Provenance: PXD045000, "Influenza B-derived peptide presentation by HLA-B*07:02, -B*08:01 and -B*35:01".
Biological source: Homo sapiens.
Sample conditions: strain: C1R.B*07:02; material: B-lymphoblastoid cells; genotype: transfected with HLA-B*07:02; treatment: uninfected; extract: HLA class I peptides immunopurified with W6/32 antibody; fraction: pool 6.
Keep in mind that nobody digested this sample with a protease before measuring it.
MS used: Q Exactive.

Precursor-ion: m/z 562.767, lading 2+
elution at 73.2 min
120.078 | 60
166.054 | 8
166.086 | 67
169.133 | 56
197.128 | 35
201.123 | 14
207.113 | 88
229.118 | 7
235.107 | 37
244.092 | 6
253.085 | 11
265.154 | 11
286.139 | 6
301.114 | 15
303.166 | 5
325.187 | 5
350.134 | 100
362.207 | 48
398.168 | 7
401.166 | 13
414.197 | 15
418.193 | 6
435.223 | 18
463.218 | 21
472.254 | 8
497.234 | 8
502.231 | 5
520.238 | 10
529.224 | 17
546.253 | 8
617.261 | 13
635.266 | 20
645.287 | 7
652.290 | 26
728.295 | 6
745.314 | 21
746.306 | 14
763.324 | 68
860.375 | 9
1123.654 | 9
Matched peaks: {"y1": 166.086, "y2": 265.154, "y3": 362.207, "b2": 235.107, "b3": 350.134, "b4": 463.218, "b5": 520.238, "b6": 635.266, "b7": 763.324, "b8": 860.375, "y4-H2O": 472.254, "y6-NH3": 645.287, "b5-H2O": 502.231, "b6-H2O": 617.261, "b7-H2O": 745.314, "a2": 207.113, "a4": 435.223, "PV-CO internal": 169.133, "PV internal": 197.128, "DI-CO internal": 201.123, "DI internal": 229.118, "DQ internal": 244.092, "DIG internal": 286.139, "GDQ internal": 301.114, "QPV internal": 325.187, "GDQP internal": 398.168, "DIGD internal": 401.166, "IGDQ internal": 414.197, "immonium F": 120.078}
Possible sequences: {"SFDIGDQPVF": "99%"}
Mods: none
Monoisotopic mass: 1123.5186 Da
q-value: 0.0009
Protein match: FACT complex subunit SSRP1 (SSRP1, Q08945)
Protein positions: 120-129
Precursor neutral mass: 1123.519 Da
Residues the ladder does not order: S1-F2